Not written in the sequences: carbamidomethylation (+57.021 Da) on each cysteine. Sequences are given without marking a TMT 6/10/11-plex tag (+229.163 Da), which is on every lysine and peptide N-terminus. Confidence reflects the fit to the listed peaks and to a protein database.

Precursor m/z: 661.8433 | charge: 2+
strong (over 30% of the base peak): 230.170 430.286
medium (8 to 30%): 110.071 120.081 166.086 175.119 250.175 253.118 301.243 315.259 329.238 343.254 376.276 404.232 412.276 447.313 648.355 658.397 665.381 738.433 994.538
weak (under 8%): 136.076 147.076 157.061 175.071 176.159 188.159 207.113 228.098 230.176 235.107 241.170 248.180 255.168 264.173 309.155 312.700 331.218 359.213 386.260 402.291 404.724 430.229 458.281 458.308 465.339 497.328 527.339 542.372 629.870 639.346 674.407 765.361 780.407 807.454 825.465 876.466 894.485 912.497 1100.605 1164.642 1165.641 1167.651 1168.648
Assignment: LSPPNSSASSF, firm
PTMs: only the fixed ones
Calculated monoisotopic mass: 1321.6717 Da
Bonds covered: 8 of 10
Identified fragments: 230.170 cleaved tag | 430.286 b2 | 412.276 b2-H2O | 738.433 b5 | 343.254 b1 | 166.086 y1 | 120.081 Imm-F | 253.118 y2 | 315.259 a1 | 309.155 int. PPN | 894.485 b7-H2O | 825.465 b6 | 402.291 a2 | 527.339 b3 | 912.497 b7 | 235.107 y2-H2O | 807.454 b6-H2O

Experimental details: Sample species: Sus scrofa domesticus. Lung proteins extracted by boiling in SDS/NP-40 lysis buffer, BCA and in-gel quantitation, TMT 11-plex labelling, peptide fractionation, Orbitrap LC-MS with MS2, SPS-MS3 or RTS-MS3 acquisition. Experimental condition: material: lung tissue; tmt mix: control and hydrogen sulfide inhalation lung samples; fraction: fraction 4. Digestion: trypsin. Instrument = Orbitrap Fusion Lumos; fragmentation = HCD.